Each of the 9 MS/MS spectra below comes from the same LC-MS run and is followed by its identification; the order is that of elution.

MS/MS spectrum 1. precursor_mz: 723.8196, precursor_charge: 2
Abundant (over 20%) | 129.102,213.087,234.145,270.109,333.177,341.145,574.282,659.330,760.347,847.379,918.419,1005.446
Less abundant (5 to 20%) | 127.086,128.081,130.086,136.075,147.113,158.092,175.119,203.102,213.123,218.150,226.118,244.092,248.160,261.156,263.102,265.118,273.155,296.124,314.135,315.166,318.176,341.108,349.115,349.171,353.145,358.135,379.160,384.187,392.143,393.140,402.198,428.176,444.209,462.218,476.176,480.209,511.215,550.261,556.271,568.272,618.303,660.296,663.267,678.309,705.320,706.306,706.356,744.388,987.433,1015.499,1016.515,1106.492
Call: AGPDTSASGEPGAN[Deamidated]SK
P(correct): 0.99
Modifications: deamidation on N14 | Matched intensity: 51% | Measured neutral mass: 1445.625 Da | Stretches of unproven order: A1-P3, G9-E10, P11-A13
Annotated peaks:
147.113	y1
234.145	y2
349.171	y3
574.282	y6
760.347	y8
847.379	y9
918.419	y10
1005.446	y11
1106.492	y12
226.118	b3
341.145	b4
129.102	y1-H2O
130.086	y1-NH3
402.198	y4-H2O
556.271	y6-H2O
987.433	y11-H2O
511.215	b6-H2O
244.092	int(GAN[Deamidated])
270.109	int(GPD)
296.124	int(PDT-H2O)
314.135	int(PDT)
428.176	int(PGAN[Deamidated]S)

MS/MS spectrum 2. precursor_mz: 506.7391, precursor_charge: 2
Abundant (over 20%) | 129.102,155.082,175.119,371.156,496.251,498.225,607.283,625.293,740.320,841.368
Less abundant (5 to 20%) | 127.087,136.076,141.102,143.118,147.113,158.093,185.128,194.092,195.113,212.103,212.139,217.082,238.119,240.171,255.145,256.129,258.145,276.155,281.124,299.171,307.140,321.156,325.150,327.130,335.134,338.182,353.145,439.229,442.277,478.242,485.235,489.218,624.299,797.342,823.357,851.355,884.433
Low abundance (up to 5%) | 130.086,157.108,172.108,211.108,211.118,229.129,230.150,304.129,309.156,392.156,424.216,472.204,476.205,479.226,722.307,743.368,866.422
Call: [Carbamyl]-KTDEGTYR
P(correct): 0.99
Modifications: carbamylation on the N-terminus | Matched intensity: 61% | Measured neutral mass: 1011.464 Da | Stretches of unproven order: none
Annotated peaks:
175.119	y1
338.182	y2
439.229	y3
496.251	y4
625.293	y5
740.320	y6
841.368	y7
172.108	b1
157.108	y1-H2O
158.093	y1-NH3
321.156	y2-NH3
478.242	y4-H2O
479.226	y4-NH3
607.283	y5-H2O
722.307	y6-H2O
823.357	y7-H2O
255.145	b2-H2O
256.129	b2-NH3
371.156	b3-NH3
498.225	precursor-NH3^2
217.082	int(TD)
136.076	immonium Y

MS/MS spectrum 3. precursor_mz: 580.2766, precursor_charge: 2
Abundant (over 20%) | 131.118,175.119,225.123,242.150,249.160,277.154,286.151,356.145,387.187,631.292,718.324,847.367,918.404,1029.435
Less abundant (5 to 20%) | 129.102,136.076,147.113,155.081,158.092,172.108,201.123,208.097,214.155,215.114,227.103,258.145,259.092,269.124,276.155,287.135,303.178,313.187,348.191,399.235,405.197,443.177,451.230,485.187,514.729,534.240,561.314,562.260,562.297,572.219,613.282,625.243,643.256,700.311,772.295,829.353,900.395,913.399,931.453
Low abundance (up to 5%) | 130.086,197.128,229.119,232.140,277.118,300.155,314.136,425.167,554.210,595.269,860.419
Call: LQAESPEEEK
P(correct): 0.99
Modifications: none | Matched intensity: 59% | Measured neutral mass: 1158.539 Da | Stretches of unproven order: L1-Q2
Annotated peaks:
147.113	y1
276.155	y2
405.197	y3
534.240	y4
631.292	y5
718.324	y6
847.367	y7
918.404	y8
242.150	b2
313.187	b3
129.102	y1-H2O
130.086	y1-NH3
258.145	y2-H2O
387.187	y3-H2O
613.282	y5-H2O
700.311	y6-H2O
829.353	y7-H2O
900.395	y8-H2O
1029.435	y9-NH3
514.729	y9-H2O^2
225.123	b2-NH3
214.155	a2
227.103	int(PE)
259.092	int(EE)
314.136	int(ESP)
356.145	int(PEE)
443.177	int(ESPE)
485.187	int(PEEE)

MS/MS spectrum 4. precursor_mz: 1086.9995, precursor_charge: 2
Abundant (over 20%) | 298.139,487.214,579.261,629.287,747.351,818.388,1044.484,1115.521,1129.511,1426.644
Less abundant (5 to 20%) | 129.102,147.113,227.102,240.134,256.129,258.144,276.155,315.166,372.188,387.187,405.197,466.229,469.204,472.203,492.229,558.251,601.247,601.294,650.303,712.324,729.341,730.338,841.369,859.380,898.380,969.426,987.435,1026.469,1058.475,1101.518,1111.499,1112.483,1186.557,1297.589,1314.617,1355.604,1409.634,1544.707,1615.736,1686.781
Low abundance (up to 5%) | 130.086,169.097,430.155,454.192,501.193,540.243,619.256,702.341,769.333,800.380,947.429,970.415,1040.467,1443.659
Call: KGEGDAATEQAAPQ[Deamidated]APASSEEK
P(correct): 0.99
Modifications: deamidation on Q14 | Matched intensity: 96% | Measured neutral mass: 2171.984 Da | Stretches of unproven order: K1-E3
Annotated peaks:
147.113	y1
276.155	y2
405.197	y3
492.229	y4
579.261	y5
650.303	y6
747.351	y7
818.388	y8
947.429	y9
1044.484	y10
1115.521	y11
1186.557	y12
1314.617	y13
1443.659	y14
1544.707	y15
1615.736	y16
1686.781	y17
315.166	b3
372.188	b4
487.214	b5
558.251	b6
629.287	b7
730.338	b8
859.380	b9
987.435	b10
1058.475	b11
1129.511	b12
1355.604	b14
1426.644	b15
129.102	y1-H2O
130.086	y1-NH3
258.144	y2-H2O
387.187	y3-H2O
729.341	y7-H2O
800.380	y8-H2O
1026.469	y10-H2O
1297.589	y13-NH3
169.097	b2-NH3
298.139	b3-NH3
469.204	b5-H2O
540.243	b6-H2O
712.324	b8-H2O
841.369	b9-H2O
969.426	b10-H2O
970.415	b10-NH3
1040.467	b11-H2O
1111.499	b12-H2O
1112.483	b12-NH3
601.294	a7
702.341	a8
1101.518	a12
227.102	int(PQ[Deamidated])
240.134	int(AAP)
256.129	int(PAS)
466.229	int(PQ[Deamidated]APA)
472.203	int(PASSE)
601.247	int(PASSEE)

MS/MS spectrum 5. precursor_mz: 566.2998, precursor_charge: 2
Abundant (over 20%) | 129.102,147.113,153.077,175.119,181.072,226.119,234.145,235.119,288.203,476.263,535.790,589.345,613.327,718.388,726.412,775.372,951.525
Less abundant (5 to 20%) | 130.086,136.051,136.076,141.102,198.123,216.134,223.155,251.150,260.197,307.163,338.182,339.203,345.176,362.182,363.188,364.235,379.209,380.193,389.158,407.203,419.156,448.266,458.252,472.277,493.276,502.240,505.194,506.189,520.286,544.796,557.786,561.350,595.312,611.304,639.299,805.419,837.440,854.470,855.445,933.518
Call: [Carbamyl]-HPQLHIESK
P(correct): 0.99
Modifications: carbamylation on the N-terminus | Matched intensity: 76% | Measured neutral mass: 1130.585 Da | Stretches of unproven order: none
Annotated peaks:
147.113	y1
234.145	y2
363.188	y3
476.263	y4
613.327	y5
307.163	y5^2
726.412	y6
854.470	y7
951.525	y8
181.072	b1
129.102	y1-H2O
130.086	y1-NH3
216.134	y2-H2O
345.176	y3-H2O
595.312	y5-H2O
837.440	y7-NH3
933.518	y8-H2O
389.158	b3-NH3
502.240	b4-NH3
639.299	b5-NH3
153.077	a1
557.786	precursor-NH3^2
198.123	int(PQ-CO)
223.155	int(LH-CO)
226.119	int(PQ)
251.150	int(LH)
339.203	int(PQL)
362.182	int(HIE-H2O)
364.235	int(LHI)
379.209	int(QLH)
380.193	int(HIE)
493.276	int(LHIE)
589.345	int(PQLHI)
718.388	int(PQLHIE)

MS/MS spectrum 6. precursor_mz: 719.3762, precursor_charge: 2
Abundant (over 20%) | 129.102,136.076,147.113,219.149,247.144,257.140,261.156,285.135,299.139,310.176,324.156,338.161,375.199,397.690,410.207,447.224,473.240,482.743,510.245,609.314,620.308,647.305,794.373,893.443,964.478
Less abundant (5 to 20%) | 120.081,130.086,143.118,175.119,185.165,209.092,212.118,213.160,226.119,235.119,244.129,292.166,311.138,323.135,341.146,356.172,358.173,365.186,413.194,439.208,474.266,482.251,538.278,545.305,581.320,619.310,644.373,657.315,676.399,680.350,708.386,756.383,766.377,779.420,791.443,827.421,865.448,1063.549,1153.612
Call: HFAGPHFVAVNNK
P(correct): 0.99
Modifications: none | Matched intensity: 66% | Measured neutral mass: 1436.738 Da | Stretches of unproven order: H1-F2
Annotated peaks:
147.113	y1
261.156	y2
375.199	y3
474.266	y4
545.305	y5
644.373	y6
791.443	y7
1153.612	y11
285.135	b2
356.172	b3
413.194	b4
510.245	b5
647.305	b6
324.156	b6^2
794.373	b7
397.690	b7^2
893.443	b8
447.224	b8^2
964.478	b9
482.743	b9^2
1063.549	b10
129.102	y1-H2O
130.086	y1-NH3
244.129	y2-NH3
358.173	y3-NH3
338.161	b3-H2O
257.140	a2
482.251	a5
619.310	a6
766.377	a7
865.448	a8
219.149	int(FV-CO)
226.119	int(AGP)
235.119	int(PH)
247.144	int(FV)
439.208	int(GPHF)
120.081	immonium F

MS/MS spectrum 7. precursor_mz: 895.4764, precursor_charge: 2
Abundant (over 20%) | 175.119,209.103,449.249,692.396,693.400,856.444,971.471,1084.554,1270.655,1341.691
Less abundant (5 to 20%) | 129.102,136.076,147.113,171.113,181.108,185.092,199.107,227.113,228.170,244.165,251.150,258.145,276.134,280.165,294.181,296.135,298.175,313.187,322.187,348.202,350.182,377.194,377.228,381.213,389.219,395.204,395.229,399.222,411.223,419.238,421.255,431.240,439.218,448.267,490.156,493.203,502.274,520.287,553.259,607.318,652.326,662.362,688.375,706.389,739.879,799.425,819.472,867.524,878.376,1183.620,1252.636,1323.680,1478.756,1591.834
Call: TPLHASVIN[Deamidated]GHTLC[Carbamidomethyl]LR
P(correct): 0.99
Modifications: deamidation on N9 and carbamidomethylation on C14 | Matched intensity: 68% | Measured neutral mass: 1788.938 Da | Stretches of unproven order: T1-P2, T12-L15
Annotated peaks:
175.119	y1
662.362	y5
799.425	y6
856.444	y7
971.471	y8
1084.554	y9
1183.620	y10
1270.655	y11
1341.691	y12
1478.756	y13
739.879	y13^2
1591.834	y14
199.107	b2
449.249	b4
520.287	b5
607.318	b6
706.389	b7
819.472	b8
1252.636	y11-H2O
1323.680	y12-H2O
294.181	b3-H2O
431.240	b4-H2O
502.274	b5-H2O
688.375	b7-H2O
171.113	a2
421.255	a4
181.108	int(HA-CO)
209.103	int(HA)
251.150	int(LH)
258.145	int(ASV)
296.135	int(HAS)
322.187	int(LHA)
348.202	int(PLH)
395.204	int(HASV)
419.238	int(PLHA)

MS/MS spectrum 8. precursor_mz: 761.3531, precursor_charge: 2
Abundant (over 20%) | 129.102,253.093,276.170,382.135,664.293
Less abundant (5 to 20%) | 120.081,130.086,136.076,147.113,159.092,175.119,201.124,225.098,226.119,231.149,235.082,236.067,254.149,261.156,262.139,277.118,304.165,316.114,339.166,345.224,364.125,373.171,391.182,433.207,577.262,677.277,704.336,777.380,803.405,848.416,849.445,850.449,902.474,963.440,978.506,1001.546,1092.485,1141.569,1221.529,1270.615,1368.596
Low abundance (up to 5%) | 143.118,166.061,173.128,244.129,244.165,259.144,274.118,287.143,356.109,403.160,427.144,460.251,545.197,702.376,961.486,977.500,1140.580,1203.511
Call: DHQ[Deamidated]YQFLEDAVR
P(correct): 0.99
Modifications: deamidation on Q3 | Matched intensity: 27% | Measured neutral mass: 1520.692 Da | Stretches of unproven order: D1-H2, L7-E8, A10-V11
Annotated peaks:
175.119	y1
345.224	y3
460.251	y4
702.376	y6
849.445	y7
977.500	y8
253.093	b2
382.135	b3
545.197	b4
235.082	b2-H2O
364.125	b3-H2O
225.098	a2
316.114	int(EDA)
120.081	immonium F
136.076	immonium Y

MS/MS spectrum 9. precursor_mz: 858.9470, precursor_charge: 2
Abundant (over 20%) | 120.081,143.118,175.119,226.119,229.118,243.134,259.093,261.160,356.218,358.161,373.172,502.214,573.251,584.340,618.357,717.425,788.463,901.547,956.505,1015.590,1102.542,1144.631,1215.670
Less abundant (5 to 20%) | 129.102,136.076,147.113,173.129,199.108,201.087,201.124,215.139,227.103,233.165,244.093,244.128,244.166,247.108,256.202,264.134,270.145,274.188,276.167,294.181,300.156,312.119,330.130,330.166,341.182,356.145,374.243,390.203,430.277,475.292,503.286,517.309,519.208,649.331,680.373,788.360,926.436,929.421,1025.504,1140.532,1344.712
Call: [Carbamyl]-TVEEAENIAVTSGVVR
P(correct): 0.99
Modifications: carbamylation on the N-terminus | Matched intensity: 55% | Measured neutral mass: 1715.879 Da | Stretches of unproven order: T1-V2, G13-V14
Annotated peaks:
175.119	y1
274.188	y2
430.277	y4
517.309	y5
618.357	y6
717.425	y7
788.463	y8
901.547	y9
1015.590	y10
1144.631	y11
1215.670	y12
1344.712	y13
244.128	b2
373.172	b3
502.214	b4
573.251	b5
929.421	b8
226.119	b2-H2O
173.129	int(VT-CO)
201.087	int(EA)
201.124	int(VT)
229.118	int(VE)
244.093	int(EN)
259.093	int(EE)
312.119	int(EEA-H2O)
330.130	int(EEA)
358.161	int(VEE)

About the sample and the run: The sample under study is from Homo sapiens. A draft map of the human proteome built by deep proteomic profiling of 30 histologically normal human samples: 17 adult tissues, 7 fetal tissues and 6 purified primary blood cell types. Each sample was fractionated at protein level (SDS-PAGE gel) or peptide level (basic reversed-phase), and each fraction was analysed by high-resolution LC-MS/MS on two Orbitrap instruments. The sample: clinical group: histologically normal; time: fetal; material: brain; extract: basic reversed-phase peptide fractionation; method: basic reversed-phase fractionation, LTQ Orbitrap Elite; fraction: 19. Protein digestion was performed with trypsin. These are HCD spectra.